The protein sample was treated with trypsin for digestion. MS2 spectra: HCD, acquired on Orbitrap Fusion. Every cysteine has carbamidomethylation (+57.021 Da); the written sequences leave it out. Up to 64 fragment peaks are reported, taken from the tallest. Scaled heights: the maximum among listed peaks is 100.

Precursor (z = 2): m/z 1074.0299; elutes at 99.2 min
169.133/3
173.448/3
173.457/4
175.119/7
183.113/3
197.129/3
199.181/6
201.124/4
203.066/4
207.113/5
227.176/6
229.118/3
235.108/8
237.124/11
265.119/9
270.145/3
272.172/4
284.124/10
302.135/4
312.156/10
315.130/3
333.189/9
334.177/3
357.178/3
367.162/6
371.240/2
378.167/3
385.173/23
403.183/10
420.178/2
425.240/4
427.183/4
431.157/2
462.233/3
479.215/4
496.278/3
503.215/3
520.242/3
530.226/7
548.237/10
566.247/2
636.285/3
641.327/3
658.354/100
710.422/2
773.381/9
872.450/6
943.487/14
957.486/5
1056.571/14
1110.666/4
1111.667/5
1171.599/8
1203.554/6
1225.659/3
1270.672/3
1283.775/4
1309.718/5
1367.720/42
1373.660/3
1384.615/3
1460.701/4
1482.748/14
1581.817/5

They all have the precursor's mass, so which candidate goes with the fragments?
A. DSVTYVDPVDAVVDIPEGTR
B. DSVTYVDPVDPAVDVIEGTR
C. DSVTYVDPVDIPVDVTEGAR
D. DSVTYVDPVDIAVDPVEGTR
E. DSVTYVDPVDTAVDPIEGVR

Answer: D (DSVTYVDPVDIAVDPVEGTR).

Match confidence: high
Peak assignments:
m/z 169.13: int. PV-CO
m/z 175.12: y1
m/z 183.11: int. VT-H2O
m/z 197.13: int. PV
m/z 201.12: int. VT
m/z 203.07: b2
m/z 229.12: int. DI
m/z 237.12: int. TY-CO
m/z 265.12: int. TY
m/z 284.12: b3-H2O
m/z 302.14: b3
m/z 312.16: int. VDP
m/z 333.19: y3
m/z 378.17: int. YVD
m/z 385.17: b4-H2O
m/z 403.18: b4
m/z 425.24: int. PVDI
m/z 427.18: int. DPVD
m/z 462.23: y4
m/z 479.22: int. TYVD
m/z 496.28: int. PVDIA
m/z 548.24: b5-H2O
m/z 566.25: b5
m/z 641.33: y6-NH3
m/z 658.35: y6
m/z 773.38: y7
m/z 872.45: y8
m/z 943.49: y9
m/z 1056.57: y10
m/z 1171.60: y11
m/z 1270.67: y12
m/z 1367.72: y13
m/z 1482.75: y14
m/z 1581.82: y15